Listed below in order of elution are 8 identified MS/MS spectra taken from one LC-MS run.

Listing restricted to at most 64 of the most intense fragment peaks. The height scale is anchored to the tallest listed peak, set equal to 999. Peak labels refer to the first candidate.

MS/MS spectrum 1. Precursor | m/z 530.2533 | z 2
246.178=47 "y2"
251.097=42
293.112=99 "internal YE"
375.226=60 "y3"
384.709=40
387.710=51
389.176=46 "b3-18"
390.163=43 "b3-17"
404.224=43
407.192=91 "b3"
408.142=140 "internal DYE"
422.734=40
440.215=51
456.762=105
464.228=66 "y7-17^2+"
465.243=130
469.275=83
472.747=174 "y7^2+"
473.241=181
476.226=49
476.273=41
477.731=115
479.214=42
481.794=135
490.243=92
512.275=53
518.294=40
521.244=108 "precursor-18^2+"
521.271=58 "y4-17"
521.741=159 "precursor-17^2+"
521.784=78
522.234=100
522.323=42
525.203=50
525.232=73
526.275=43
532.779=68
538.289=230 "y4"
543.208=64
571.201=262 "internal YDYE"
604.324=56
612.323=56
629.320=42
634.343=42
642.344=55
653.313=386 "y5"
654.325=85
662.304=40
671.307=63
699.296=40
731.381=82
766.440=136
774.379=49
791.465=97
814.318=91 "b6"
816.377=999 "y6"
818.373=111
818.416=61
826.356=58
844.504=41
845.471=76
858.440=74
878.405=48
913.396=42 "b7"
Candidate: DKYDYEVK [99%]

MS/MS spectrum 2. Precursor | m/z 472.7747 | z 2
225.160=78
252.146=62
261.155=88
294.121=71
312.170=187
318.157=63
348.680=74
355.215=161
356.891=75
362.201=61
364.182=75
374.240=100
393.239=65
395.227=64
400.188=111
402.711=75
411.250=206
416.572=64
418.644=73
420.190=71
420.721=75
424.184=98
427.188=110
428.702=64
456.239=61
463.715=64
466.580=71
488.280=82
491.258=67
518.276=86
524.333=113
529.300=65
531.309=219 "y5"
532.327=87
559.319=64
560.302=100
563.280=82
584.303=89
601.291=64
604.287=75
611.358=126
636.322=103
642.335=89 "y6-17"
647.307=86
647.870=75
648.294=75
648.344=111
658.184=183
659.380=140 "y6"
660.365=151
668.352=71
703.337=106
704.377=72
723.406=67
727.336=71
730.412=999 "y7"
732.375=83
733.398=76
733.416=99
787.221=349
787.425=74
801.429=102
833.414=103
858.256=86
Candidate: TIAQAEALK [90%]

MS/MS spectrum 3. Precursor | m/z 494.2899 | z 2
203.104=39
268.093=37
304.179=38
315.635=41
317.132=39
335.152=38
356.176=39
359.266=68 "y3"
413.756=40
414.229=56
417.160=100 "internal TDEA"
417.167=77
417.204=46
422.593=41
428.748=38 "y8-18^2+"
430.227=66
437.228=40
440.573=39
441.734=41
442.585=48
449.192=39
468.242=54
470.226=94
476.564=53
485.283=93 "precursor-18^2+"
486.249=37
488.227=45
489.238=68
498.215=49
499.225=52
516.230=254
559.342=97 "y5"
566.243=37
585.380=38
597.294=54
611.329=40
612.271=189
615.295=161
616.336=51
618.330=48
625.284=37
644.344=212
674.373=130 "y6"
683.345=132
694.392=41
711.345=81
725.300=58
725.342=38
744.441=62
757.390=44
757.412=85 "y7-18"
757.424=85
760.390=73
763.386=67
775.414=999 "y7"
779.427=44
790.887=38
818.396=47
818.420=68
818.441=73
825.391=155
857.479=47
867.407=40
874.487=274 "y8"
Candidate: IVTDEAVLK [99%]

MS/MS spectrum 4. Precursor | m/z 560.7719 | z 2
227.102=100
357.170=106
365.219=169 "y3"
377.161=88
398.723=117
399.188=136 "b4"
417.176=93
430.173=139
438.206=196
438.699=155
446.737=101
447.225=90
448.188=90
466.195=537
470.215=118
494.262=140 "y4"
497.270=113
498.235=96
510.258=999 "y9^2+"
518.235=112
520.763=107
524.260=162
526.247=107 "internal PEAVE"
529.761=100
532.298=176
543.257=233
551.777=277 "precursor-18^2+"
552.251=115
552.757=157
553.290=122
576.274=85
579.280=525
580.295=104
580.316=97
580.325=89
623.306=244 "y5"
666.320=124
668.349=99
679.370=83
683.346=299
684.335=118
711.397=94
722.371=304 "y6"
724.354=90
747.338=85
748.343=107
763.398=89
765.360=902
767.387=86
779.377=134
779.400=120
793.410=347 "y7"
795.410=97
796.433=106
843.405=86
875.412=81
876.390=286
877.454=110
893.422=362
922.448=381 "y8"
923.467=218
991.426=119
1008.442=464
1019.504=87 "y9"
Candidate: TPEAVEEFAK [90%]

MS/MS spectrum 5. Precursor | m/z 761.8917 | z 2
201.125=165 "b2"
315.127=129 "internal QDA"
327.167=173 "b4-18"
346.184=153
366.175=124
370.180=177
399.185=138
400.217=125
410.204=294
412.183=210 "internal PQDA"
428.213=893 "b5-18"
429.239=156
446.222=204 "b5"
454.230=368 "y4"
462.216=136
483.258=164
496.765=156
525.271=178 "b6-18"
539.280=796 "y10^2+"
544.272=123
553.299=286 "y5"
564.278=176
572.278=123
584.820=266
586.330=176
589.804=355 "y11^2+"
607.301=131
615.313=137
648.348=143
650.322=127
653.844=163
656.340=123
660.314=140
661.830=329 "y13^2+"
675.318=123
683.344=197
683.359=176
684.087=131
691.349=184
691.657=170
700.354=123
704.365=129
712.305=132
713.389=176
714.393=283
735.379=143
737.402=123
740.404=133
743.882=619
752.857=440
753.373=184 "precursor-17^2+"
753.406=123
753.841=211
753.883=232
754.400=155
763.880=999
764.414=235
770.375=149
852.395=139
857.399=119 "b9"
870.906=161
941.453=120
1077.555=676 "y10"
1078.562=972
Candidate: SLGSTPQDAIVYGSK [90%]

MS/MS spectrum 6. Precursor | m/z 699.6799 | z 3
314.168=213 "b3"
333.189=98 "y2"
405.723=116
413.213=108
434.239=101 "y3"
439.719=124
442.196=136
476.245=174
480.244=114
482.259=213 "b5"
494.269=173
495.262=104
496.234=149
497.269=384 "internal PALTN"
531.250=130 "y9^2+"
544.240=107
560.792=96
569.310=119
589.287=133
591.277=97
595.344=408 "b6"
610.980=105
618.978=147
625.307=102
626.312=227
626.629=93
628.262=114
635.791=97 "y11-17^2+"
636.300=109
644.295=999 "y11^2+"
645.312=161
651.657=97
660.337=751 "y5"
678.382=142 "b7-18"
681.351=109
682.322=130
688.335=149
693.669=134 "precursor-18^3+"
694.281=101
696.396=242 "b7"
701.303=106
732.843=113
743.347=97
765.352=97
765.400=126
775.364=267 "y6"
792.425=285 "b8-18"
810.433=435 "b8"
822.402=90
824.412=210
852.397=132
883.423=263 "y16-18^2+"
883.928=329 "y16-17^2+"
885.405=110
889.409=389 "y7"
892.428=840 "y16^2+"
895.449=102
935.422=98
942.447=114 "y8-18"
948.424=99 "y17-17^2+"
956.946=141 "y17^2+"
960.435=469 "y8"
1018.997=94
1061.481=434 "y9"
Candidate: AIEPALTNPETANDPETWK [99%]

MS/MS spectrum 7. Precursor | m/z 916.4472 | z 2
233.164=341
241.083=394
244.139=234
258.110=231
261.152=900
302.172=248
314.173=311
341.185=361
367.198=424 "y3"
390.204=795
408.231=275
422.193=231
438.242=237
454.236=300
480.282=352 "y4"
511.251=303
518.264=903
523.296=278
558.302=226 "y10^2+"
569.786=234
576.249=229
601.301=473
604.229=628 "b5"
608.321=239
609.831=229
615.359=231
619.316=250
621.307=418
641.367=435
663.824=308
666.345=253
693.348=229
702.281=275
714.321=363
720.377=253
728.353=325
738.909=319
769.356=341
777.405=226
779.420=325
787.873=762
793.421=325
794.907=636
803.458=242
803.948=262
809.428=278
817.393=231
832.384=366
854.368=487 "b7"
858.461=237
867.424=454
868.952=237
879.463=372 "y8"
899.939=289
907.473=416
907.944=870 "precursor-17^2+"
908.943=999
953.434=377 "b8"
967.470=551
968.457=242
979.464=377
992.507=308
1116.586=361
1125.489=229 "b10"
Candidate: DEEMVLHVGDQVLYGK [90%]

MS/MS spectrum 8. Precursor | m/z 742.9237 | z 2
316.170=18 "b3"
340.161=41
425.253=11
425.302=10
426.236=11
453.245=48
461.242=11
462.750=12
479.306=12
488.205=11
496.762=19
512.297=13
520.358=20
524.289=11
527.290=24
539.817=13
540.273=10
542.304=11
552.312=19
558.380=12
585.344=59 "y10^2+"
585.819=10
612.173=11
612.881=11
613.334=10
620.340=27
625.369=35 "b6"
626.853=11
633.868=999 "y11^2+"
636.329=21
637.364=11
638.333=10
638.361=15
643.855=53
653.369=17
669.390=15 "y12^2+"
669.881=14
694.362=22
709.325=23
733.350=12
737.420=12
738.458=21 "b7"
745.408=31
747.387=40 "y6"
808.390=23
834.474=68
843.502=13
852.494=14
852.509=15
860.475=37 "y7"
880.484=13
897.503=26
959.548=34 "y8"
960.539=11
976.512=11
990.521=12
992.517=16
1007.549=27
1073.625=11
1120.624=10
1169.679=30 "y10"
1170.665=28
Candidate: FAPPLVITEEQLK [99%]

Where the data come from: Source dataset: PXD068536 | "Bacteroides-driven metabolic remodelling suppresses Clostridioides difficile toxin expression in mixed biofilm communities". The sample was taken from Phocaeicola dorei CL02T00C15. Sample conditions: strain: CL02T00C15; medium: SAB+ broth. Proteolytic enzyme: trypsin. Source instrument: timsTOF Pro.